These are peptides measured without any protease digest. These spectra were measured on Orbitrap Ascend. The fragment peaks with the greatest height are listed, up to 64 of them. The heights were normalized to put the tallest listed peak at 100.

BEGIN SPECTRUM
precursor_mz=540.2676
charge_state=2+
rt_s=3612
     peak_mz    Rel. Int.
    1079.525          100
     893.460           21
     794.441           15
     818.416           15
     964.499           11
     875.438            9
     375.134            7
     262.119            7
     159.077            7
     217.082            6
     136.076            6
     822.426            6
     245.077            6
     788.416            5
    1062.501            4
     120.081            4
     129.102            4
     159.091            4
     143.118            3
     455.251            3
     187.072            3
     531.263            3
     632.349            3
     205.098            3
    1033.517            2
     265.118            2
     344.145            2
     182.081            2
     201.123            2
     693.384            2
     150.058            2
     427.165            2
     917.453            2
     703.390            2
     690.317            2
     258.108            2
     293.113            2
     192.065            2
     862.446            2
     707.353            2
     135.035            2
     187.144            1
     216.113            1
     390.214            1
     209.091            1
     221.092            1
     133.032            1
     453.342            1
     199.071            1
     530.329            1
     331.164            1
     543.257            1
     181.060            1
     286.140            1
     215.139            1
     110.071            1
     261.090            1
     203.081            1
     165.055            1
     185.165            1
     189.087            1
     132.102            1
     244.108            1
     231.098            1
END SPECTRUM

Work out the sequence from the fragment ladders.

Precursor at m/z 540.2676 and 2+, hence neutral mass 1078.521 Da.

y series from the C-terminal end, starting value H2O + H+ (19.018):
y1 205.098: +186.080 = W
y2 262.119: +57.021 = G
y3 390.214: +128.095 = K
y5 693.384: +303.170 = possibly F + R
y6 822.426: +129.042 = E
y7 893.460: +71.034 = A
y8 964.499: +71.039 = A
Intact peptide (MH+) less the final y ion: 115.03 = D

b series from the N-terminal end, starting value H+ (1.007):
b 187.072: +186.065 = possibly W, or A + D, or E + G
b 258.108: +71.036 = A
b 543.257: +285.149 = possibly E + R, or V + W
b 690.317: +147.060 = F
b 818.416: +128.099 = K
b 875.438: +57.022 = G
Delta mass, final b ion to full peptide (MH+ minus water): 186.08 = W

b 543.257 plus y 693.384 differs from the neutral mass plus two protons by 156.11 = R

The spectrum is assigned to DAAERFKGW, calculated mass 1078.520 Da.

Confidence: 99%
Assigned peaks: prec 1079.525, y7 893.460, b7 818.416, y8 964.499, b8 875.438, y2 262.119, a2 159.077, y6 822.426, immonium F 120.081, immonium W 159.091, b2 187.072, prec-18(2+) 531.263, y1 205.098, y5 693.384, b6 690.317, b3 258.108, y3 390.214, b5 543.257, y2-18 244.108